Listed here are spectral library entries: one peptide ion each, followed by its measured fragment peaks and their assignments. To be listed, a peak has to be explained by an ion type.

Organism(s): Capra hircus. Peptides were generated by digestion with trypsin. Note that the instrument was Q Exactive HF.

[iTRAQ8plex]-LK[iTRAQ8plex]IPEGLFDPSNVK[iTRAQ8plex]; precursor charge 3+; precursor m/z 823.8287
157.098	11	internal PS-CO
171.114	7	internal GL
185.092	11	internal PS
284.126	22	internal PEG
390.296	9	a1
397.208	10	internal IPEG
398.205	7	internal PSNV
418.293	60	b1
425.798	100	b2^2
451.314	61	y1
482.343	58	b3^2
546.391	24	internal K[iTRAQ8plex]I
550.381	15	y2
595.392	14	b5^2
623.896	30	b6^2
664.430	14	y3
680.446	15	b7^2
696.390	8	y10-H2O^2
751.453	15	y4
811.489	27	b9^2
848.512	63	y5
850.595	42	b2
963.670	25	b3
1246.808	7	b6
1506.829	11	y11
Conf.: 99%

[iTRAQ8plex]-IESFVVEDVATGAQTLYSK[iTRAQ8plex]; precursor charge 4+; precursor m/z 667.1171
101.071	23	Imm-Q
102.055	21	Imm-E
129.066	10	internal GA
136.076	73	Imm-Y
155.081	5	internal AT-H2O
159.076	13	internal TG
171.113	6	internal VA
171.150	9	internal VV-CO
173.092	7	internal AT
187.108	13	internal DV-CO
199.072	9	internal ES-H2O
199.144	5	internal VV
200.104	6	internal AQ
201.124	11	internal VE-CO
212.104	26	internal QT-H2O
215.103	8	internal DV
217.082	4	internal ES
227.066	7	internal ED-H2O
229.118	18	internal VE
230.113	19	internal QT
245.076	17	internal ED
247.142	8	internal FV
257.125	6	internal GAQ
283.140	7	internal AQT-H2O
286.138	6	internal DVA
301.152	9	internal AQT
305.210	21	whole tag
344.145	35	internal VED
390.301	8	a1
418.293	53	b1
443.213	6	internal VVED
451.315	55	y1
519.336	5	a2
538.346	93	y2
547.336	42	b2
606.373	9	a3
616.358	47	b3-H2O
634.365	58	b3
683.399	8	y3-H2O
701.409	84	y3
753.437	27	a4
763.421	37	b4-H2O
781.435	98	b4
814.493	19	y4
880.504	100	b5
915.542	14	y5
979.574	27	b6
1025.592	4	y6-H2O
1108.614	9	b7
1223.643	35	b8
Conf.: 99%

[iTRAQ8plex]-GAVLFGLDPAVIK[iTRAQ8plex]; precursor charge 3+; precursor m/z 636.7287
143.118	11	internal AV-CO
169.097	52	internal PA
171.113	6	internal AV
185.091	3	internal DP-CO
213.087	8	internal DP
268.165	18	internal PAV
284.124	18	internal DPA
305.209	9	whole tag
362.229	14	b1
405.273	11	a2
416.286	3	y5^2
433.207	5	internal FGLD
433.268	54	b2
451.314	63	y1
504.343	21	a3
532.335	100	b3
564.398	54	y2
617.428	5	a4
645.420	64	b4
663.466	20	y3
734.501	11	y4
764.494	5	a5
792.487	18	b5
831.550	19	y5
849.510	34	b6
946.577	3	y6
962.586	4	b7
1077.623	28	b8
Conf.: 99%